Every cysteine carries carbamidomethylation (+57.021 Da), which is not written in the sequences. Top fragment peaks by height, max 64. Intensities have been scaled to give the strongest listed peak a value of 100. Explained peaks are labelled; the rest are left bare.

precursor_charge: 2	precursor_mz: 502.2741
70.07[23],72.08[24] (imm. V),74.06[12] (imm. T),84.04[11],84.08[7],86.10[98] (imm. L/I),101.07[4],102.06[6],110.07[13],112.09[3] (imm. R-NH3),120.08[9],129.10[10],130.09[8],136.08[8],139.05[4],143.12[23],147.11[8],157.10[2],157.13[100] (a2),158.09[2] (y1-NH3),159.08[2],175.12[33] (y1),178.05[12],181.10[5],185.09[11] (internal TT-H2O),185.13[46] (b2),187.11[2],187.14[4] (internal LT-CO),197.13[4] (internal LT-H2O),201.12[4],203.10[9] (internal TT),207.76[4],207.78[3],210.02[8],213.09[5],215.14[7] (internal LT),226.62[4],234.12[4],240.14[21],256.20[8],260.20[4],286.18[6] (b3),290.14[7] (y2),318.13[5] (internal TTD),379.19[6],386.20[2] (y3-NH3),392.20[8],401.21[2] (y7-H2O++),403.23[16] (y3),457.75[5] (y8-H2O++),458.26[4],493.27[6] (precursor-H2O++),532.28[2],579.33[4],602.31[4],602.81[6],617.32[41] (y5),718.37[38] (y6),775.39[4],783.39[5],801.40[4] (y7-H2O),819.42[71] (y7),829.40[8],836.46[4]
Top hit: ALTTDVLDR - secure, 99%
Molecular formula: C42H74N12O16
Intensity explained: 66%
Backbone bonds with an ion: 6 of 8
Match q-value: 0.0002

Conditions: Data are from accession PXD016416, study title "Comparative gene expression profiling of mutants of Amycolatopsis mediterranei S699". Taxonomy: Amycolatopsis mediterranei S699. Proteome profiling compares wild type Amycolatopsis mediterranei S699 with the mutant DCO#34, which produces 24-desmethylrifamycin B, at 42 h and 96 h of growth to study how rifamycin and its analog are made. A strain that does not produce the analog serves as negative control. Cells lysed in SDS/DTT buffer with heat-freeze cycles and bead beating, acetone/TCA precipitation, trypsin digestion (in-solution or in-gel), nanoLC C18 reversed-phase with data-dependent MS/MS on an Orbitrap. Protein cleavage by trypsin. MS/MS acquired on Q Exactive.